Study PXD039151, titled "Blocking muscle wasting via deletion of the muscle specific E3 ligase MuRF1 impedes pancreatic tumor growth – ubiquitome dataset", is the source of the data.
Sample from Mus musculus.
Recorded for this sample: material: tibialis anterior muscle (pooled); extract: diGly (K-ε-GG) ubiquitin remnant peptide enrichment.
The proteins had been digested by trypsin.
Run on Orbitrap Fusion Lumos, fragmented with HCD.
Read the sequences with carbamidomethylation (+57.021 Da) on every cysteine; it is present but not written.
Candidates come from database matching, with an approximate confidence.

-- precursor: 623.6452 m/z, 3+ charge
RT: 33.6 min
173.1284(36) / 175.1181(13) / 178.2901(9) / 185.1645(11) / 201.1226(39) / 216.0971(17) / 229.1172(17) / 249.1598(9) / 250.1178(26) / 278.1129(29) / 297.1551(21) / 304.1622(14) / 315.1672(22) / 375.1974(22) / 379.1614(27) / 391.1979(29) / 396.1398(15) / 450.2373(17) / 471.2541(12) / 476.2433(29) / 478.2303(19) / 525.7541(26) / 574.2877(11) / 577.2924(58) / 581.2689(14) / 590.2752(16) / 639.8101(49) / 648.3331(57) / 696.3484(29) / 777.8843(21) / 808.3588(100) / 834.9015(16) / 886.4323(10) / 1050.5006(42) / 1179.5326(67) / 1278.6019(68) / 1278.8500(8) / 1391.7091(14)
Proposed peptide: VTNYIVEK(gg)CATTAER (0.99)
Modified residues: a diglycine remnant of ubiquitin on K8 | Error: +2.1 ppm | Bond coverage: 13 of 14 | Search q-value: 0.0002 | Source protein: Titin (Ttn, A2ASS6) | Precursor neutral mass: 1867.914 Da | Residues the ladder does not order: V1-T2
Annotation: 173.1284 a2 | 175.1181 y1 | 201.1226 b2 | 216.0971 int. TN | 229.1172 int. VE | 250.1178 int. NY-CO | 278.1129 int. NY | 297.1551 b3-H2O | 304.1622 y2 | 315.1672 b3 | 375.1974 y3 | 379.1614 int. TNY | 391.1979 int. NYI | 450.2373 a4 | 471.2541 int. VEK(gg) | 476.2433 y4 | 478.2303 b4 | 525.7541 y8 2+ | 574.2877 b5-NH3 | 577.2924 y5 | 581.2689 y9-H2O 2+ | 590.2752 y9 2+ | 639.8101 y10 2+ | 648.3331 y6 | 696.3484 y11 2+ | 777.8843 y12 2+ | 808.3588 y7 | 834.9015 y13 2+ | 1050.5006 y8 | 1179.5326 y9 | 1278.6019 y10 | 1391.7091 y11